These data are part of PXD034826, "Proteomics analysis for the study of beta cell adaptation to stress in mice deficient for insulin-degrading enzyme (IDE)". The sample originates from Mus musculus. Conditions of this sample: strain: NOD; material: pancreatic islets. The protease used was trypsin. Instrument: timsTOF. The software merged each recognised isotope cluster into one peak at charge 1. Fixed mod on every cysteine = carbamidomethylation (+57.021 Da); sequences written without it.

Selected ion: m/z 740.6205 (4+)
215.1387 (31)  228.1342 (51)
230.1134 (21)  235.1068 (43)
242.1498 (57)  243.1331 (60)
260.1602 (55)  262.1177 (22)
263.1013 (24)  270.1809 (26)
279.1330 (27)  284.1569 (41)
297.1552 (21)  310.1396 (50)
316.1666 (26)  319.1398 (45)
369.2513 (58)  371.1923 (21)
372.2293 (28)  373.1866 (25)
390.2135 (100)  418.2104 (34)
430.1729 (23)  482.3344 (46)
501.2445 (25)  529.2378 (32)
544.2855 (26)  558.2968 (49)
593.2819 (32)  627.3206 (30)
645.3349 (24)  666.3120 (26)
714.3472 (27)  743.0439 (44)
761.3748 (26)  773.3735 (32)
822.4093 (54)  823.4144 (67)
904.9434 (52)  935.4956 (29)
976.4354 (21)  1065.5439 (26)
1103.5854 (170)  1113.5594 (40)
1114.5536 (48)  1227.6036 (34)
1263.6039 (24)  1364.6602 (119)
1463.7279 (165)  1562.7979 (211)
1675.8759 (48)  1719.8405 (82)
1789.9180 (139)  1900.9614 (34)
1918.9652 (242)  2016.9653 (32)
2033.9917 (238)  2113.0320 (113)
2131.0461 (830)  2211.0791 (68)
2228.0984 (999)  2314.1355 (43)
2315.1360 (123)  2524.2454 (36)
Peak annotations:
y5: 773.3735
y8 +PSR: 1113.5594
y9 +N: 1227.6036
y10 +H: 1364.6602
y11 +V: 1463.7279
y12 +V: 1562.7979
y13 +I: 1675.8759
y14 +N: 1789.9180
y15 +E: 1918.9652
y16 +N(+0.98): 2033.9917
y17 +P: 2131.0461
y18 +P: 2228.0984
y18++: 1114.5536
y19 +S: 2315.1360
b3 +GFG: 262.1177
b4 +G: 319.1398
b5 +V: 418.2104
b7 +QV: 645.3349
y15-H2O: 1900.9614
y16-NH3: 2016.9653
y17-H2O: 2113.0320
y18-NH3: 2211.0791
y21-H2O: 2524.2454
b6-NH3: 529.2378
b7-H2O: 627.3206
a5: 390.2135
internal-VQ: 228.1342
internal-PPN(+0.98): 310.1396
internal-PPN(+0.98)ENI: 666.3120
Ranking:
#1 GFGGVQVSPPN(+0.98)ENIVVHNPSRPWWER - 0.90
#2 GFGGVQVSPPNEN(+0.98)IVVHNPSRPWWER - 0.05
Bonds covered: 16 of 25; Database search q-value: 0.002; Protein: alpha-amylase (Q61297); Order taken from the database: G1-G3, Q6-V7, P19-R21, P22-R26